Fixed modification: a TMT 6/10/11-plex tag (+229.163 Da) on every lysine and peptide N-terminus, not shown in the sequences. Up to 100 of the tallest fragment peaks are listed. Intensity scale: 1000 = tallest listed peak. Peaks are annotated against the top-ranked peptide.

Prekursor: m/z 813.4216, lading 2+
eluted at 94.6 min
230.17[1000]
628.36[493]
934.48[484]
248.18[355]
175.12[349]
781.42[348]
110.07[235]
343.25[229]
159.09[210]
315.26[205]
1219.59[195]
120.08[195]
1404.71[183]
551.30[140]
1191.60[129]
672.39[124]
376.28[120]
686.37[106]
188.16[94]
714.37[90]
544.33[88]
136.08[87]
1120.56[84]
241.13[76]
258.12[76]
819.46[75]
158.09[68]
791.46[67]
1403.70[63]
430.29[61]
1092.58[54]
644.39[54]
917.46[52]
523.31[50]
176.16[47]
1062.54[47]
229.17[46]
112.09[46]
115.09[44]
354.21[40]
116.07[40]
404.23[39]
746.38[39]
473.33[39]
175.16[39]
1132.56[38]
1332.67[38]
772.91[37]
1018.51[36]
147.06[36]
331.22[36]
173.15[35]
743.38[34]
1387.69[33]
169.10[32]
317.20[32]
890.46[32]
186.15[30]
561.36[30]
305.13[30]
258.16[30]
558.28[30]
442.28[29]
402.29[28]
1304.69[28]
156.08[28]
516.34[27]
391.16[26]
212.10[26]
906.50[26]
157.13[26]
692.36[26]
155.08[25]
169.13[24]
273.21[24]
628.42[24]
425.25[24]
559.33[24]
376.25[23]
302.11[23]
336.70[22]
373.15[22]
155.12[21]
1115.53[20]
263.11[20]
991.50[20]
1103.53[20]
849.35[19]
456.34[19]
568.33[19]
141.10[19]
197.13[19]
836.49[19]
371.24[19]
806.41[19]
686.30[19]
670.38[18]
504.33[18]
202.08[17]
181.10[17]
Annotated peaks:
175.12 y1 +R
692.36 y5
343.25 b1 +I
430.29 b2 +S
544.33 b3 +N
672.39 b4 +Q
819.46 b5 +F
934.48 b6 +D
1120.56 b7 +W
1191.60 b8 +A
1304.69 b9 +L
158.09 y1-NH3
258.16 y2-CH4SO
305.13 y2-NH3
371.24 y3-CH4SO
442.28 y4-CH4SO
628.36 y5-CH4SO
743.38 y6-CH4SO
890.46 y7-CH4SO
1018.51 y8-CH4SO
1132.56 y9-CH4SO
1219.59 y10-CH4SO
917.46 b6-NH3
1103.53 b7-NH3
315.26 a1
402.29 a2
516.34 a3
644.39 a4
791.46 a5
1092.58 a7
781.42 prec-CH4SO++
373.15 internal DWA
391.16 internal QFD
112.09 imm R-NH3
120.08 imm F
159.09 imm W
230.17 intact tag
Candidates:
- ISNQFDWALM[Oxidation]R, probability 0.99
Modified residues: oxidation on M10 | Molecular formula: C70[13C]4H113N18[15N]O20S | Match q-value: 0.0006 | Taxon: Homo sapiens | Measured neutral mass: 1624.829 Da

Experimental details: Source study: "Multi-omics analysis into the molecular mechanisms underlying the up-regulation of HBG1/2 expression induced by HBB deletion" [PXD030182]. The sample comes from Homo sapiens. Proteins were digested with trypsin. Fragmentation: HCD; instrument: LTQ Orbitrap.